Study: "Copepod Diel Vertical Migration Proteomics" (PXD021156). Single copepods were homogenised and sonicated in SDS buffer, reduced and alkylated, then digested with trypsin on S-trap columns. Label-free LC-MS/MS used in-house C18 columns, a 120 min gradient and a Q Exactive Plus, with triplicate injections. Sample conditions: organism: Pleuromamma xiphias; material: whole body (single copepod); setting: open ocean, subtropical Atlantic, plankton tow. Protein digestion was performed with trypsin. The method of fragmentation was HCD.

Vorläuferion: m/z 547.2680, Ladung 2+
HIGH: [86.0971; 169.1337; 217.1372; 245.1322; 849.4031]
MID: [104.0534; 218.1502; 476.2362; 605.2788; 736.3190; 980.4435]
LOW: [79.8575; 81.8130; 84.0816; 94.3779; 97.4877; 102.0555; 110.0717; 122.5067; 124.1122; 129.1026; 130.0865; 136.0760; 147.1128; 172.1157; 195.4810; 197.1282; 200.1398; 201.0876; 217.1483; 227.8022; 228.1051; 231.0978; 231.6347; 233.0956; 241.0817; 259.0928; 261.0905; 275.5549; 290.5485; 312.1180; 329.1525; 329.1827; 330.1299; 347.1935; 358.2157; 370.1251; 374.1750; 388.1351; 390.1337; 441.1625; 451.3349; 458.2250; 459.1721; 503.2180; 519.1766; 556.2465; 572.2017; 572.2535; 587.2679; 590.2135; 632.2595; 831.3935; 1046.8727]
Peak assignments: {"217.1372": "a2", "86.0971": "Imm-L/I", "245.1322": "b2", "849.4031": "y7", "736.3190": "y6", "218.1502": "y2", "605.2788": "y5", "476.2362": "y4", "104.0534": "Imm-M", "980.4435": "y8", "329.1827": "y3-H2O", "261.0905": "internal ME", "390.1337": "internal MEE", "129.1026": "y1-H2O", "259.0928": "internal EE", "374.1750": "internal LME", "241.0817": "internal EE-H2O", "347.1935": "y3", "388.1351": "internal EEE", "147.1128": "y1", "458.2250": "y4-H2O", "84.0816": "Imm-K-NH3", "519.1766": "internal MEEE", "370.1251": "internal EEE-H2O", "130.0865": "y1-NH3", "503.2180": "internal LMEE", "200.1398": "y2-H2O", "587.2679": "y5-H2O", "102.0555": "Imm-E", "330.1299": "internal EEA", "358.2157": "b3", "201.0876": "internal EA", "231.0978": "internal EE-CO", "233.0956": "internal ME-CO", "459.1721": "internal EEEA", "831.3935": "y7-H2O", "312.1180": "internal EEA-H2O"}
First choice: IMLMEEEAK
Match confidence: almost certain, 99%
Alternative assignments: n/a
Modified residues: none
Molecular formula: C46H80N10O16S2
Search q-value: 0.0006
Observed mass: 1092.521 Da
Order not shown by the fragments: none